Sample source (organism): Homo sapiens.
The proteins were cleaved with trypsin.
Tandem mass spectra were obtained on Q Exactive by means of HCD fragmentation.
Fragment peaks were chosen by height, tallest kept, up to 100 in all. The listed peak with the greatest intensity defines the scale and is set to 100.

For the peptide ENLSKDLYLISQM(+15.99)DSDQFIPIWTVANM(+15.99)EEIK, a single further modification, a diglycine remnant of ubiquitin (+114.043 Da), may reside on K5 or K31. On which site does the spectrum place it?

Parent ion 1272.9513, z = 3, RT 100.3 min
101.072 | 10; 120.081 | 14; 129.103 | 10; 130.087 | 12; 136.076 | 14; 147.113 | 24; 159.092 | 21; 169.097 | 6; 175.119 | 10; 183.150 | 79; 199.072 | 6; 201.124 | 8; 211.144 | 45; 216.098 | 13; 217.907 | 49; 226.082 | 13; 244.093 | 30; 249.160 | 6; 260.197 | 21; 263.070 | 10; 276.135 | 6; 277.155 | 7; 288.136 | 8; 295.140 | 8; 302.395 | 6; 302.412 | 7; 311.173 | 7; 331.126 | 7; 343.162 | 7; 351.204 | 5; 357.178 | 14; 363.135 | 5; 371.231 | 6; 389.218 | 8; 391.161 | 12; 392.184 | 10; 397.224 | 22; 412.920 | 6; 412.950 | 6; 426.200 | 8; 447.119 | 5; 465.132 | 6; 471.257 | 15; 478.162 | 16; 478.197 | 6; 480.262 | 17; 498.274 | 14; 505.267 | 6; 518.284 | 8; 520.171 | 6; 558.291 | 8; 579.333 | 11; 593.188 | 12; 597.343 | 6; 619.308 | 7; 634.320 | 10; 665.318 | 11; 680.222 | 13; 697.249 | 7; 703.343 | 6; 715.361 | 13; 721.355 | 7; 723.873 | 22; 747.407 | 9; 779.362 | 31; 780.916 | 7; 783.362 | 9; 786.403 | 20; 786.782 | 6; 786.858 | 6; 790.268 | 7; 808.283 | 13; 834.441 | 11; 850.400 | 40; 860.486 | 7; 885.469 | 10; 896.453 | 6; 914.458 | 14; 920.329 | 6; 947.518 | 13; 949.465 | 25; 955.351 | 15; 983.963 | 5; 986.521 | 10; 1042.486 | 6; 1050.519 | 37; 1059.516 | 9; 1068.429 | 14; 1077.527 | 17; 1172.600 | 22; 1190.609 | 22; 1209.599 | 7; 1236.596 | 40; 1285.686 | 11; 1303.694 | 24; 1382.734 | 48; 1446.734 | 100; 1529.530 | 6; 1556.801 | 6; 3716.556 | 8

The site is K5: ENLSK(+114.04)DLYLISQM(+15.99)DSDQFIPIWTVANM(+15.99)EEIK. A modification at K5 accounts for y7+ at 850.400, y10+ at 1236.596 and y12+ at 1446.734, whereas one at K31 does not.

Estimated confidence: 99%
Fragment annotation:
1446.734 y12+
183.150 int. IP-CO
1382.734 y12-CH4SO+
211.144 int. IP
850.400 y7+
1236.596 y10+
1050.519 y9+
779.362 y6+
244.093 b2+
949.465 y8+
147.113 y1+
1303.694 b10+
397.224 int. PIW
723.873 y12++
1172.600 b9-H2O+
1190.609 b9+
260.197 y2+
159.092 immonium W
786.403 y7-CH4SO+
1077.527 b8+
478.162 int. SQM(+15.99)D
471.257 int. K(+114.04)DL
357.178 b3+
136.076 immonium Y
498.274 int. PIWT
120.081 immonium F
914.458 b7+
715.361 y12-NH3++
226.082 b2-H2O+
216.098 a2+
391.161 int. DQF
130.087 y1-NH3+
665.318 y5+
1285.686 b10-H2O+
885.469 y8-CH4SO+
986.521 y9-CH4SO+
392.184 b6-H2O++
129.103 y1-H2O+
263.070 int. M(+15.99)D
634.320 int. K(+114.04)DLY
101.072 immonium Q
783.362 b6-H2O+
1059.516 b8-H2O+
558.291 int. LSK(+114.04)D
426.200 b4-H2O+
518.284 y4+
201.124 int. LS
389.218 int. QFI
288.136 int. WT
331.126 int. SDQ
277.155 int. LY
896.453 b7-H2O+
249.160 int. LY-CO
505.267 int. DLYL
371.231 y3-H2O+
478.197 int. SDQF
597.343 int. PIWTV
465.132 int. M(+15.99)DSD
276.135 int. QF
520.171 int. NM(+15.99)EE
363.135 int. SQM(+15.99)